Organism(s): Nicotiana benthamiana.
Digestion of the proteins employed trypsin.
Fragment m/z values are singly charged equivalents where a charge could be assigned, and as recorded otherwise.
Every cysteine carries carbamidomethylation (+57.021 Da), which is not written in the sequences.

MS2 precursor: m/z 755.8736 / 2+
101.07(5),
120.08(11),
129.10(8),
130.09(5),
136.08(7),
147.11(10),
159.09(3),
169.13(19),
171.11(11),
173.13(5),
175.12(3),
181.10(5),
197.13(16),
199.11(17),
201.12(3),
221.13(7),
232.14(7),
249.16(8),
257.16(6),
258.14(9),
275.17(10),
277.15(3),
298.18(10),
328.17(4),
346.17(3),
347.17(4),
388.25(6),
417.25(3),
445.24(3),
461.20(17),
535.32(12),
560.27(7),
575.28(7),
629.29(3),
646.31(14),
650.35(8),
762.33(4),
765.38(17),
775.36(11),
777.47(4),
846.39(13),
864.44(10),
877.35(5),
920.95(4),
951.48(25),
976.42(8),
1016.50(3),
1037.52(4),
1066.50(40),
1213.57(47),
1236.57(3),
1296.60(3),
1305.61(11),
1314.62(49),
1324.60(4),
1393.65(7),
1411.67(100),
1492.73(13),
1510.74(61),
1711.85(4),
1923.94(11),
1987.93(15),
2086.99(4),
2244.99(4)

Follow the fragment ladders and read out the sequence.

The precursor at m/z 755.8736 with charge 2+ has a neutral mass of 1509.733 Da.

Starting from water plus a proton (19.018), the y series reads from the C-terminus:
y1 147.11: +128.09 = K
y2 275.17: +128.06 = Q
y3 388.25: +113.08 = L/I
y4 535.32: +147.07 = F
y5 650.35: +115.03 = D
y6 765.38: +115.03 = D
y7 864.44: +99.06 = V
y8 951.48: +87.04 = S
y9 1066.50: +115.02 = D
y10 1213.57: +147.07 = F
y11 1314.62: +101.05 = T
y12 1411.67: +97.05 = P
Beyond the last y ion, up to the whole peptide (MH+): 99.07 = V

Beginning at a proton (1.007), read the b ions from the N-terminus:
b2 197.13: +196.12 = a gap that could be P + V
b3 298.18: +101.05 = T
b4 445.24: +147.06 = F
b5 560.27: +115.03 = D
b? 976.42: +416.15 = a gap (residues unknown)
b? 1236.57: +260.15 = a gap that could be F + L/I
The last b ion falls 256.16 short of MH+ minus water, which corresponds to a gap that could be K + Q

The peptide assignment is VPTFDSVDDFLQK, for which the calculated mass is 1509.735 Da. The mass differences alone cannot distinguish L from I.

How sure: 99%
Assigned peaks: {"y1 +K": 147.11, "y2 +Q": 275.17, "y3 +L": 388.25, "y4 +F": 535.32, "y5 +D": 650.35, "y6 +D": 765.38, "y7 +V": 864.44, "y8 +S": 951.48, "y9 +D": 1066.50, "y10 +F": 1213.57, "y11 +T": 1314.62, "y12 +P": 1411.67, "b2 +VP": 197.13, "b3 +T": 298.18, "b4 +F": 445.24, "b5 +D": 560.27, "b9": 976.42, "b11 +FL": 1236.57, "y1-H2O": 129.10, "y1-NH3": 130.09, "y2-H2O": 257.16, "y2-NH3": 258.14, "y11-H2O": 1296.60, "y12-H2O": 1393.65, "b6-H2O": 629.29, "a2": 169.13, "a4": 417.25, "parent": 1510.74, "PT-CO internal": 171.11, "PT-H2O internal": 181.10, "PT internal": 199.11, "PTF-H2O internal": 328.17, "PTF internal": 346.17, "PTFD internal": 461.20, "imm Q": 101.07, "imm F": 120.08}